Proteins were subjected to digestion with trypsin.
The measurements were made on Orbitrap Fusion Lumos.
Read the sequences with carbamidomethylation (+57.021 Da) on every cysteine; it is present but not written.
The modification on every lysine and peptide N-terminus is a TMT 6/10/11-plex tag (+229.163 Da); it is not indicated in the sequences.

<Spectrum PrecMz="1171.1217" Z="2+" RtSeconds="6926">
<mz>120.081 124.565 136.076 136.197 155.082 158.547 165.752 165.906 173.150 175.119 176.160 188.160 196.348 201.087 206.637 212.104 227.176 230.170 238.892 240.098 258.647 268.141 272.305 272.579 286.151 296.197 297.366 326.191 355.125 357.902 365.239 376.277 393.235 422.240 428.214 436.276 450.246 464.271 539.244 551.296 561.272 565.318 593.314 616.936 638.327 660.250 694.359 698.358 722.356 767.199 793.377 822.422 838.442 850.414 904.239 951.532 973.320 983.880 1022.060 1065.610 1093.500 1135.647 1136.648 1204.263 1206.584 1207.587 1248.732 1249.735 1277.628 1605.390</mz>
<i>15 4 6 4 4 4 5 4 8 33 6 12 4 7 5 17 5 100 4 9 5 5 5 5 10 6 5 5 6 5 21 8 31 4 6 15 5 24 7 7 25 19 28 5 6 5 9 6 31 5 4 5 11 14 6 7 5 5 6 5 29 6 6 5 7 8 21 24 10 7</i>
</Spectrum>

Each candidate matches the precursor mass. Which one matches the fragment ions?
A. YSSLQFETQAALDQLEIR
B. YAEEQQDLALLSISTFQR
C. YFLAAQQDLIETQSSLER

Choose B, YAEEQQDLALLSISTFQR. How many b and y ions match? 2 for A, 16 for B and 2 for C.

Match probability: 99%
Fragment matches: tag ion at 230.170 | y1 at 175.119 | b1 at 393.235 | b4 at 722.356 | b7 at 1093.500 | b3 at 593.314 | b2 at 464.271 | y11+i at 1249.735 | a1 at 365.239 | y11 at 1248.732 | a3 at 565.318 | F immonium at 120.081 | a2 at 436.276 | b5 at 850.414 | y7 at 838.442 | y2-NH3 at 286.151 | b9 at 1277.628 | a4 at 694.359 | b8+i at 1207.587 | y8 at 951.532 | internal AE at 201.087 | y4 at 551.296 | b8 at 1206.584 | y5 at 638.327 | internal QDLA at 428.214 | Y immonium at 136.076 | y10+i at 1136.648 | y10 at 1135.647 | internal LL at 227.176 | y3 at 450.246 | a5 at 822.422